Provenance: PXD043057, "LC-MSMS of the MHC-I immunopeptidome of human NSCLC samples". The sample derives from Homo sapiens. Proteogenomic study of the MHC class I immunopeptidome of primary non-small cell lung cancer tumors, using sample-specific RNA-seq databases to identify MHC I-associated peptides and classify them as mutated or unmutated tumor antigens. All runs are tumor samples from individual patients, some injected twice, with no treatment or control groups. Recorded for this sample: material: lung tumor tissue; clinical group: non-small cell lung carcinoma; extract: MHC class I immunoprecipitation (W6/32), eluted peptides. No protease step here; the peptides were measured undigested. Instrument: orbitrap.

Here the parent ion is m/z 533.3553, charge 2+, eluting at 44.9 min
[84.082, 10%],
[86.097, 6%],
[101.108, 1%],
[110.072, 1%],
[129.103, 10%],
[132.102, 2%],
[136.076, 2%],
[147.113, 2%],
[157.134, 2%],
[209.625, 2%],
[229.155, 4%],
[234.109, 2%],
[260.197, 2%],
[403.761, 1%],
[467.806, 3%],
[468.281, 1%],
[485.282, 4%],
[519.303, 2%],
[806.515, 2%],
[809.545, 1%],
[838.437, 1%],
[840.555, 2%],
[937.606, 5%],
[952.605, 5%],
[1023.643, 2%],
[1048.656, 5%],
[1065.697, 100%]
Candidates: {"KPLEKPLKL": "90%"}
PTMs: none | Monoisotopic mass: 1064.6958 Da | Explained intensity: 75% | Protein match: Bromodomain-containing protein 9 (BRD9, Q9H8M2) | Position in protein: 22-30 | Taxon: Homo sapiens | Order not fixed by the main ion series: L3-E4, K5-L7
Peak annotations:
- y1, 132.102
- y2, 260.197
- y7, 840.555
- y8, 937.606
- b4, 468.281
- b7, 806.515
- b7²⁺, 403.761
- b8²⁺, 467.806
- a1, 101.108
- precursor, 1065.697
- imm. K-NH3, 84.082
- imm. L/I, 86.097